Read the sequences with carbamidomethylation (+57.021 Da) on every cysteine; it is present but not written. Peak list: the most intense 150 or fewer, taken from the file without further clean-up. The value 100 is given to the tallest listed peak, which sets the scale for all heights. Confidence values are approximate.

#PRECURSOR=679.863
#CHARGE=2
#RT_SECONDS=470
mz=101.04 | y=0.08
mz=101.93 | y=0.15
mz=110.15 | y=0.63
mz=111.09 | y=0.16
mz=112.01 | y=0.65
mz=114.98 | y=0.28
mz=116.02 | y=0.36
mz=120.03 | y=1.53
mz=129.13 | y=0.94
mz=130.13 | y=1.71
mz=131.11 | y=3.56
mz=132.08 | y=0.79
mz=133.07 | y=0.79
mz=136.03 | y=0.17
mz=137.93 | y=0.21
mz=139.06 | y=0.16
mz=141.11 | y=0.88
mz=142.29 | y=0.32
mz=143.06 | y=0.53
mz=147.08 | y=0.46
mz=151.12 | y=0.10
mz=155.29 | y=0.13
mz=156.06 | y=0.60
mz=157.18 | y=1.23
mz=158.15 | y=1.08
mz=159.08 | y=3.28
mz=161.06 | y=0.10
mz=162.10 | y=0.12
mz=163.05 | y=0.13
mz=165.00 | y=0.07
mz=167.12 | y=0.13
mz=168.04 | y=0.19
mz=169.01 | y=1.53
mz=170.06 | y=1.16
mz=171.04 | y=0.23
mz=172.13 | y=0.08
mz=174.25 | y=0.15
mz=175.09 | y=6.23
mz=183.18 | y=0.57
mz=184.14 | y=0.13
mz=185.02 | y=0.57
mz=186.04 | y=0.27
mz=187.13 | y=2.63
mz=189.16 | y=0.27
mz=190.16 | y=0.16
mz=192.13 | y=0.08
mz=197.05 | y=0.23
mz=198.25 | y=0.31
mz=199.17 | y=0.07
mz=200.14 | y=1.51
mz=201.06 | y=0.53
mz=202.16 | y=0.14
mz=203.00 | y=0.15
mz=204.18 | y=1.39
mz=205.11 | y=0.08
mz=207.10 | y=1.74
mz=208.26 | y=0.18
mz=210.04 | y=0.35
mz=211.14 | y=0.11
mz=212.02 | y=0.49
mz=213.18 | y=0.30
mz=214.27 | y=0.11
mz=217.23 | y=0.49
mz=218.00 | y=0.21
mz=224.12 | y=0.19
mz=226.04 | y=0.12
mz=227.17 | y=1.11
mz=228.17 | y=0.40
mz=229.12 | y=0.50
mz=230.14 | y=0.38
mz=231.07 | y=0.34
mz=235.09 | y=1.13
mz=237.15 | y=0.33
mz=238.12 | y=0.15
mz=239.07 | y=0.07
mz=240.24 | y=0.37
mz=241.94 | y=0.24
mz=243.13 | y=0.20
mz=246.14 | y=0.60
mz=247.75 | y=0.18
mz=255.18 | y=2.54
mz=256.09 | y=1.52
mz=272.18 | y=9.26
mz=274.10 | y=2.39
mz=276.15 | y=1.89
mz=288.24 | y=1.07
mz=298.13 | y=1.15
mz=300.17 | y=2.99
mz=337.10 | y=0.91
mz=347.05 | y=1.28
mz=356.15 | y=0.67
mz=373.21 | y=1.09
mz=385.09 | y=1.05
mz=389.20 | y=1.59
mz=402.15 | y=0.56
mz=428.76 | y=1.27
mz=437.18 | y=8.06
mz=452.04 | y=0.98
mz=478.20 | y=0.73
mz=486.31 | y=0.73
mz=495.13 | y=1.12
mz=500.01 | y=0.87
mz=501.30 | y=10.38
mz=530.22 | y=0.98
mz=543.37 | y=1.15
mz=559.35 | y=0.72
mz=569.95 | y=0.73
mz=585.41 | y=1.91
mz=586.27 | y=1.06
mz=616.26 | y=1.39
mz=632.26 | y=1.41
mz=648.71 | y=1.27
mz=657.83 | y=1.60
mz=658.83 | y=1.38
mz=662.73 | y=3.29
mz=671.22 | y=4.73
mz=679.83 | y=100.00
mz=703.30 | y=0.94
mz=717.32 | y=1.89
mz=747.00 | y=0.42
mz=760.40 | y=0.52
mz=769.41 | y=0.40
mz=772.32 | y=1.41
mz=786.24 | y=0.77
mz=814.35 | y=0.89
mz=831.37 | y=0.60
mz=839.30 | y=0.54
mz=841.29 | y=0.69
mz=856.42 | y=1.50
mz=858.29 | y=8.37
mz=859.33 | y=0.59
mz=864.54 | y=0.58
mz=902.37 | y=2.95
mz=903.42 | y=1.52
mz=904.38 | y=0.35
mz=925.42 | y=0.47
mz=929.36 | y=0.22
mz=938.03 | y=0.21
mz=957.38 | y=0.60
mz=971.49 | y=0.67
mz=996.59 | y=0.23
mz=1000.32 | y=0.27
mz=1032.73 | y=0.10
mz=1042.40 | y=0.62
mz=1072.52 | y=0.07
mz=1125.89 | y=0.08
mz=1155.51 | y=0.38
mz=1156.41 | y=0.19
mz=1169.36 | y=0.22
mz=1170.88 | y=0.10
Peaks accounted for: 157.18 = y1-H2O, 175.09 = y1, 272.18 = a2, 288.24 = y2, 300.17 = b2, 402.15 = y3, 437.18 = y7++, 486.31 = b4, 501.30 = y4, 530.22 = y9++, 616.26 = y5, 671.22 = precursor-H2O++, 717.32 = y6, 841.29 = b7-NH3, 856.42 = y7-NH3, 858.29 = b7, 859.33 = b7 13C, 957.38 = b8, 971.49 = y8-NH3, 1155.51 = y10-NH3, 1156.41 = y10-NH3 13C
Candidate sequences:
#1 WIADRTDVNIR - high, 99%
Calculated mass: 1357.7102 Da
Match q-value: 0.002
Neutral mass: 1357.711 Da
Stretches of unproven order: W1-I2, A3-D4

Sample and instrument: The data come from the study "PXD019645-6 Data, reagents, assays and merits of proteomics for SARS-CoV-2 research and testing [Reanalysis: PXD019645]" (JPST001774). The protease used was trypsin. For these measurements the instrument was Orbitrap Fusion Lumos. The fragment scans are low resolution (about ±0.5 m/z).